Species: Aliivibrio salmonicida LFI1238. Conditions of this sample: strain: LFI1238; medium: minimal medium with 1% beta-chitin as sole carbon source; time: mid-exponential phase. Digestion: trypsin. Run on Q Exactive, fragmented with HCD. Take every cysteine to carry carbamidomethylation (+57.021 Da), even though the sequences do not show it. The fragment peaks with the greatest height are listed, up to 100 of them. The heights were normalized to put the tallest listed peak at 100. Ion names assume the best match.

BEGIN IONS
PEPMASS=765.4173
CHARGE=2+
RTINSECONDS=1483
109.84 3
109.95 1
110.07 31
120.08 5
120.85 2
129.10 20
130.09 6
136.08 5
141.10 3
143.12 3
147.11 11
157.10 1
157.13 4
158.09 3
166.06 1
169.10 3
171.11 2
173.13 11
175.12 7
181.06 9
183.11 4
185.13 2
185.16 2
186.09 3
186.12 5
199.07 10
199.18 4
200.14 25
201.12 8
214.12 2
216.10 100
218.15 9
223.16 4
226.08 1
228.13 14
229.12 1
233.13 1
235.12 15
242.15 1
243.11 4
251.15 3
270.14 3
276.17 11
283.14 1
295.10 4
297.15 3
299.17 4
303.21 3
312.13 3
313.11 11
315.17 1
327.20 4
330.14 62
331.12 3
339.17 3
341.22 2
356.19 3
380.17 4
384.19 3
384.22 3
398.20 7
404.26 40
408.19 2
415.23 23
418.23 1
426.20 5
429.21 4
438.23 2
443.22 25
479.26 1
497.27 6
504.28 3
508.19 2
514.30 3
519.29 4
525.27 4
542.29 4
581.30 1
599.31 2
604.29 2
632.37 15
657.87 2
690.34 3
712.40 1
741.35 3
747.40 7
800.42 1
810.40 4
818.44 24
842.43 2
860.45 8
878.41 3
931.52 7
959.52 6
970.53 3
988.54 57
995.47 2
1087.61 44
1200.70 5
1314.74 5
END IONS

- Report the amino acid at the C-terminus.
  Residue: lysine (K).

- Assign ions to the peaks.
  {"147.11": "y1 +K", "303.21": "y2 +R", "404.26": "y3 +T", "519.29": "y4 +D", "632.37": "y5 +I", "747.40": "y6 +D", "818.44": "y7 +A", "931.52": "y8 +I", "988.54": "y9 +G", "1087.61": "y10 +V", "1200.70": "y11 +I", "1314.74": "y12 +N", "657.87": "y12(2+)", "216.10": "b2 +SQ", "330.14": "b3 +N", "443.22": "b4 +I", "542.29": "b5 +V", "599.31": "b6 +G", "712.40": "b7 +I", "129.10": "y1-H2O", "130.09": "y1-NH3", "800.42": "y7-H2O", "970.53": "y9-H2O", "199.07": "b2-NH3", "312.13": "b3-H2O", "313.11": "b3-NH3", "426.20": "b4-NH3", "525.27": "b5-NH3", "581.30": "b6-H2O", "415.23": "a4", "514.30": "a5", "143.12": "int(GI-CO)", "157.10": "int(VG)", "157.13": "int(IA-CO)", "171.11": "int(GI)", "185.13": "int(IA)", "200.14": "int(NI-CO)", "201.12": "int(DI-CO)", "228.13": "int(NI)", "229.12": "int(DI)", "242.15": "int(GIA)", "243.11": "int(QN)", "327.20": "int(NIV)", "341.22": "int(VGIA)", "356.19": "int(QNI)", "384.22": "int(NIVG)"}

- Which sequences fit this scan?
  SQNIVGIADIDTRK
Probability correct: 0.99
Could also be: -

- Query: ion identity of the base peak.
  The ion observed at m/z 216.10 is b2. It represents the first 2 residues (SQ), charge 1+.